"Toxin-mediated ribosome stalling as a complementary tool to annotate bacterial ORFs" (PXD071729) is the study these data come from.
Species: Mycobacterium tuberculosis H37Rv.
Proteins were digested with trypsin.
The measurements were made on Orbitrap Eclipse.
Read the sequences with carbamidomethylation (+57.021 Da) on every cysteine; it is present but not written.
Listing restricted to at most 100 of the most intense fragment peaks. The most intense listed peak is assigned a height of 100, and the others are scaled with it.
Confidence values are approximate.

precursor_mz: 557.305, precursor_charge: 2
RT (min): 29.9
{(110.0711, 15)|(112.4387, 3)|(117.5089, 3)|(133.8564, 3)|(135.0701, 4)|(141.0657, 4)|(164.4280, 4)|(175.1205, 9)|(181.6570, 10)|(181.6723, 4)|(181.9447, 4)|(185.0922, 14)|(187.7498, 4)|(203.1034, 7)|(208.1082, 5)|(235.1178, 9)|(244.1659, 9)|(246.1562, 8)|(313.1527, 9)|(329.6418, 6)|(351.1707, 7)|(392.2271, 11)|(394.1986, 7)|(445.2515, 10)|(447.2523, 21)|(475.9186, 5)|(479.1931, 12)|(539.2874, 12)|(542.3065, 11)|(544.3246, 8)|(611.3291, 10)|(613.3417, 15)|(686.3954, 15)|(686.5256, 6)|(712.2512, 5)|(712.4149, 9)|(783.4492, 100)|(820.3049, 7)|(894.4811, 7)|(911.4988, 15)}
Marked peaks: {"y1": 175.1205, "b2-H2O": 185.0922, "b2": 203.1034, "y2": 246.1562, "b3-H2O": 313.1527, "y8(2+)": 392.2271, "y4": 445.2515, "y5": 544.3246, "y7": 686.3954, "y8": 783.4492, "y9-NH3": 894.4811, "y9": 911.4988}
Putative peptide: TTQPAAVQAAR
Reliability: 99%
Mods: none | Formula: C46H80N16O16 | Calculated monoisotopic mass: 1112.5938 Da | Intensity explained: 50% | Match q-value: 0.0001 | Source protein: Uncharacterized protein Rv2077c (Rv2077c, P9WLL1) | Position in protein: 118-128 | Species: Mycobacterium tuberculosis | Residues the ladder does not order: Q8-A9